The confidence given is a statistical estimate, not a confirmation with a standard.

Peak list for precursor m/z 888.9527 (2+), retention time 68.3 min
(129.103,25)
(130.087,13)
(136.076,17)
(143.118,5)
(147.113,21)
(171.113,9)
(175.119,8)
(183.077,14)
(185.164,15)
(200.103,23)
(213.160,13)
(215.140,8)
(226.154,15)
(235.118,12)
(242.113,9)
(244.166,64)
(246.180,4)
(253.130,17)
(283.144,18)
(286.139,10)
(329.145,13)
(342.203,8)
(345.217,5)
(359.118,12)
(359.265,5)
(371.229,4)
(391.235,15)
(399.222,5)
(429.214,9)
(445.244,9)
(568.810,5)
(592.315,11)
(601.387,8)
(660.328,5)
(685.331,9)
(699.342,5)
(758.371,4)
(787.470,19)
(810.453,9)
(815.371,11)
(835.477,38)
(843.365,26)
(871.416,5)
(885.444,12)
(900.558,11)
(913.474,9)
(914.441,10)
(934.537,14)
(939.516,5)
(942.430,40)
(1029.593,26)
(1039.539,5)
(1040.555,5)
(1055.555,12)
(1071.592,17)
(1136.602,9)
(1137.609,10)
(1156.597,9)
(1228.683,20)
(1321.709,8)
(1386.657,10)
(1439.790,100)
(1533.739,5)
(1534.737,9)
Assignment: AGDDFSIHVPYLAFPK
Confidence: highly likely, 90%
Other candidates: none in contention
Modified residues: none; Elemental formula: C85H121N19O23; Matched intensity: 43%; From protein: Bent, isoform F (bt, D1YSG0); Residues: 6574-6589; Measured neutral mass: 1775.891 Da
Assigned peaks:
ion	m/z
y1-H2O	129.103
y1-NH3	130.087
imm. Y	136.076
y1	147.113
y2-H2O	226.154
y2	244.166
b4	359.118
y3	391.235
y4-NH3	445.244
PYLAF internal	592.315
b14-H2O++	758.371
a8	815.371
y7	835.477
b8	843.365
a9	914.441
y8	934.537
b9	942.430
y9	1071.592
b13	1386.657
b14	1533.739
b14 iso1	1534.737

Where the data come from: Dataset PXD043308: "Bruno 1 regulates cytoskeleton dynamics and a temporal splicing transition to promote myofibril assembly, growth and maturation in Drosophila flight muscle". Organism: Drosophila melanogaster. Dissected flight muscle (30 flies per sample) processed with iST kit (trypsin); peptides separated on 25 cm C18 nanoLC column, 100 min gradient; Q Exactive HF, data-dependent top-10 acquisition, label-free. Sample conditions: material: flight muscle. Digest: trypsin. Instrument: Q Exactive HF (fragmentation by HCD).